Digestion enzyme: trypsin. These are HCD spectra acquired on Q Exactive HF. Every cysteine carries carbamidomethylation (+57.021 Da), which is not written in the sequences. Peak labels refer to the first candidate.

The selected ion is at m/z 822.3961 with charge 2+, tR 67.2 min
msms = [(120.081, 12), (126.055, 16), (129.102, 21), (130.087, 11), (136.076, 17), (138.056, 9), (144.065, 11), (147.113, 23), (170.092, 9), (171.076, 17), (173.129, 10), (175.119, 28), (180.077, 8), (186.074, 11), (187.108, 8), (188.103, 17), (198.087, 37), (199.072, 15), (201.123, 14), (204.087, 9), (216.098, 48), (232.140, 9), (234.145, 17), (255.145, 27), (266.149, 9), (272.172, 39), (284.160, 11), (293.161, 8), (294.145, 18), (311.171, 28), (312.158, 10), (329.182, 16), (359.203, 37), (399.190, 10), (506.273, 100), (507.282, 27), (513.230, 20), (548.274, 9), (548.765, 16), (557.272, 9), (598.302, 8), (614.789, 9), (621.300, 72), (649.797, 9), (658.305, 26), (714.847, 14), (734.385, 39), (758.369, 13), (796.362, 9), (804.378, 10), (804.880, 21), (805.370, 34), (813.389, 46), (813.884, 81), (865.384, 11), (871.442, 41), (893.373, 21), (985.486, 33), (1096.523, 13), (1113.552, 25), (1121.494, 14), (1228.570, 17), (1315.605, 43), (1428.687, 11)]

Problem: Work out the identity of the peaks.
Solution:
mz,ion
175.119,y(1) +R
272.172,y(2) +P
359.203,y(3) +S
506.273,y(4) +F
621.300,y(5) +D
734.385,y(6) +I
871.442,y(7) +H
985.486,y(8) +N
1113.552,y(9) +Q
557.272,y(9) 2+
1228.570,y(10) +D
614.789,y(10) 2+
1315.605,y(11) +S
658.305,y(11) 2+
1428.687,y(12) +I
714.847,y(12) 2+
758.369,y(13) 2+ +S
216.098,b(2) +QS
329.182,b(3) +I
255.145,y(2)-NH3
1096.523,y(9)-NH3
548.274,y(9)-H2O 2+
548.765,y(9)-NH3 2+
649.797,y(11)-NH3 2+
198.087,b(2)-H2O
199.072,b(2)-NH3
311.171,b(3)-H2O
312.158,b(3)-NH3
399.190,b(4)-NH3
513.230,b(5)-H2O
893.373,b(8)-NH3
1121.494,b(10)-NH3
188.103,a(2)
813.389,precursor-H2O 2+
813.884,precursor-NH3 2+
173.129,int(SI-CO)
201.123,int(SI)
120.081,immonium F

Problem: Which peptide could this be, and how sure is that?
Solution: QSISDQNHIDFSPR, confident

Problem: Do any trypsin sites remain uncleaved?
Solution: None.

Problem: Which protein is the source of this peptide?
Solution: Golgi apparatus protein 1 homolog (F14E5.2, Q19459, Caenorhabditis elegans), residues 936 to 949.

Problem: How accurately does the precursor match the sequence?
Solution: m/z calculated: 822.3922. Resulting error: +4.7 ppm.

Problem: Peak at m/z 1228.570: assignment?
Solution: The peak at m/z 1228.570 is y(10): the last 10 residues (DQNHIDFSPR), charge 1+.